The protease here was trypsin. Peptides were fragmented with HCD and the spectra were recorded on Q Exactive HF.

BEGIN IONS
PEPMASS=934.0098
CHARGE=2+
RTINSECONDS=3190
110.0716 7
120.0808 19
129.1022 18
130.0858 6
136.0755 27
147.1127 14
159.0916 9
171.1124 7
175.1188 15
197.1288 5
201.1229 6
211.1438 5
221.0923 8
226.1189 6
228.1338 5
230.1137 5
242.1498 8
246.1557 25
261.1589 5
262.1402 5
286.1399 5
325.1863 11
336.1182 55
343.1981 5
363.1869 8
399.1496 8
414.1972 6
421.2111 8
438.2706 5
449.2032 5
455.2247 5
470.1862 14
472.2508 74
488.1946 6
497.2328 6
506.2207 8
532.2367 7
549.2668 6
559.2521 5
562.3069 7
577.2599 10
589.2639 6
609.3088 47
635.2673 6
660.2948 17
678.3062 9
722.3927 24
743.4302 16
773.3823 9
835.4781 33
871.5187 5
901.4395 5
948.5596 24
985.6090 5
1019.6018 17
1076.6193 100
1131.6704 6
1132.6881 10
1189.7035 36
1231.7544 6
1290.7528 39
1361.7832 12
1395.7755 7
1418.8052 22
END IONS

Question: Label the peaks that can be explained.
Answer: y1 = 175.12 | y2 = 246.16 | y4 = 472.25 | y5 = 609.31 | y6 = 722.39 | y7 = 835.48 | y8 = 948.56 | y9 = 1019.60 | y11 = 1189.70 | y12 = 1290.75 | y13 = 1361.78 | y14 = 1418.81 | b2 = 221.09 | b3 = 336.12 | b4 = 449.20 | b5 = 506.22 | b6 = 577.26 | b7 = 678.31 | b14 = 1395.78 | y4-NH3 = 455.22 | b6-H2O = 559.25 | b7-H2O = 660.29 | b10-H2O = 901.44 | a6 = 549.27 | internal LG = 171.11 | internal TV = 201.12 | internal GAT = 230.11 | internal LGA = 242.15 | internal GDL = 286.14 | internal LGAT = 343.20 | immonium H = 110.07 | immonium Y = 136.08

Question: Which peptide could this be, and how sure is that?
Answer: YGDLGATVAAILLHPEAR, probability 99%

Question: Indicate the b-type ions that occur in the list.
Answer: b2, b3, b4, b5, b6, b7 and b14.